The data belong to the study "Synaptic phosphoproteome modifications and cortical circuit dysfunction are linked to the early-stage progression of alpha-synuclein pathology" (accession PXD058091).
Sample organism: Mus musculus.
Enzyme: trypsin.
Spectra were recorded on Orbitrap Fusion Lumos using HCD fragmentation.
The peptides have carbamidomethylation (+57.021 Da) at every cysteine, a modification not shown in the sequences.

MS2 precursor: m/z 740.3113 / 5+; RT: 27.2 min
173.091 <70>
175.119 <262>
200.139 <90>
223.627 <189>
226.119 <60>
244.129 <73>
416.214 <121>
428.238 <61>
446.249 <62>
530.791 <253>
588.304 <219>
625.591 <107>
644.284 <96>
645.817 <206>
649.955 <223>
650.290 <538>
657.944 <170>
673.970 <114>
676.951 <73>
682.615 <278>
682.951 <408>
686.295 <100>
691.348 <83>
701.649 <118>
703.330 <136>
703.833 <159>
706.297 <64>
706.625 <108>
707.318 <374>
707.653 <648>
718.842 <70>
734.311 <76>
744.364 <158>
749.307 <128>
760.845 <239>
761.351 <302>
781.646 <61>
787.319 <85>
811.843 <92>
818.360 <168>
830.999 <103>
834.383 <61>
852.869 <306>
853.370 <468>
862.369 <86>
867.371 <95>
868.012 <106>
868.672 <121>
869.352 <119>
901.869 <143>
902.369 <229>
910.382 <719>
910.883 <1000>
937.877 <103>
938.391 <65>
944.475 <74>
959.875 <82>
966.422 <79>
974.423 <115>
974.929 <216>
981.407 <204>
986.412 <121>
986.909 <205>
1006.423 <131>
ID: KNMYSGGENVQMNGDTPHDGGHGGGGHGDCEELQR [0.90]
Molecular formula: C146H221N51O57S3
Mass error: +2.1 ppm
Share of listed intensity explained: 16%
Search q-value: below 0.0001
Order not shown by the fragments: K1-E8, V10-T16, G20-H22, G23-H27, G28-D29, C30-Q34
Assigned peaks: 175.119 (y1) | 834.383 (y6) | 1006.423 (y8) | 686.295 (y13²⁺) | 811.843 (y16²⁺) | 869.352 (y17²⁺) | 937.877 (y18²⁺) | 625.591 (y18³⁺) | 986.412 (y19²⁺) | 657.944 (y19³⁺) | 867.371 (b8) | 981.407 (b9) | 226.119 (b2-NH3) | 986.909 (y19²⁺ iso1)